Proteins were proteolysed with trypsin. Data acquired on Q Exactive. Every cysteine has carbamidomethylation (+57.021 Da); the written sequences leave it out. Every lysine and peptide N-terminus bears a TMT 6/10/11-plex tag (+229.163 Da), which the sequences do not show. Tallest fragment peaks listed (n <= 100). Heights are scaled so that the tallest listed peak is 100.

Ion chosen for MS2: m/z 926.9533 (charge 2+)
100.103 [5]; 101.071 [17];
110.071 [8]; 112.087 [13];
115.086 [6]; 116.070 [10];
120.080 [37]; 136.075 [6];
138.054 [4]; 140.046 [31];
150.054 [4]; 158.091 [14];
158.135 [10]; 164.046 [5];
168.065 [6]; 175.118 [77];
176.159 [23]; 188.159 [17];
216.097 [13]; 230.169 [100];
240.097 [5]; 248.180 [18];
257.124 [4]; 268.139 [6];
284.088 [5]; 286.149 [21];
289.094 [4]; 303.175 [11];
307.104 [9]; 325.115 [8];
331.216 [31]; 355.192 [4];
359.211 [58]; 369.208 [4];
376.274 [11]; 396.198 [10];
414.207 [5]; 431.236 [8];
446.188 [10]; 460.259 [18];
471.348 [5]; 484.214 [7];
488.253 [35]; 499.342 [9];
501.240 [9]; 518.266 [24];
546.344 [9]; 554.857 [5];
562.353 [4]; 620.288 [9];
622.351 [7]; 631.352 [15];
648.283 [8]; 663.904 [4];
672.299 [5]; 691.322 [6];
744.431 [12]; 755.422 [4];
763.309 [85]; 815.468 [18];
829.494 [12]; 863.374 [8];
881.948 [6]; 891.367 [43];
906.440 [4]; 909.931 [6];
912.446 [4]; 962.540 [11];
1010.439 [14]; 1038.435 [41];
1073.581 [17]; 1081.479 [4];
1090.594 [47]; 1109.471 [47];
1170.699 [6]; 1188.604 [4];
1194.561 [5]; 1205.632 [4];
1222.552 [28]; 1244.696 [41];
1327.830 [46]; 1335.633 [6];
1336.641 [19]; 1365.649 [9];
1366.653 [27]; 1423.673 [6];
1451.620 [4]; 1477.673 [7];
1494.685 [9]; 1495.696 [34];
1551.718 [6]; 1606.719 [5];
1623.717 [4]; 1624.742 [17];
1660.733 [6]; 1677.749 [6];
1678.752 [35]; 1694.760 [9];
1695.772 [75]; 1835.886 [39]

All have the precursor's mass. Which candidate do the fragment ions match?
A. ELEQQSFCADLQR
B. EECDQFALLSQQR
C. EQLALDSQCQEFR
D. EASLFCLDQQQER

B fits best. Ion types: b and y; matched: 5 for A, 21 for B, 4 for C and 5 for D.

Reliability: almost certain, 99%
Peak assignments: 101.071 -> immonium Q; 112.087 -> immonium R-NH3; 120.080 -> immonium F; 158.091 -> y1-NH3; 175.118 -> y1; 216.097 -> internal SQ; 230.169 -> whole tag; 257.124 -> internal QQ; 286.149 -> y2-NH3; 303.175 -> y2; 331.216 -> a1; 359.211 -> b1; 414.207 -> y3-NH3; 431.236 -> y3; 460.259 -> a2; 488.253 -> b2; 501.240 -> y4-NH3; 518.266 -> y4; 620.288 -> a3; 631.352 -> y5; 648.283 -> b3; 744.431 -> y6; 763.309 -> b4; 815.468 -> y7; 863.374 -> a5; 891.367 -> b5; 962.540 -> y8; 1010.439 -> a6; 1038.435 -> b6; 1081.479 -> a7; 1090.594 -> y9; 1109.471 -> b7; 1188.604 -> y10-NH3; 1194.561 -> a8; 1205.632 -> y10; 1222.552 -> b8; 1335.633 -> b9; 1365.649 -> y11; 1477.673 -> y12-NH3; 1494.685 -> y12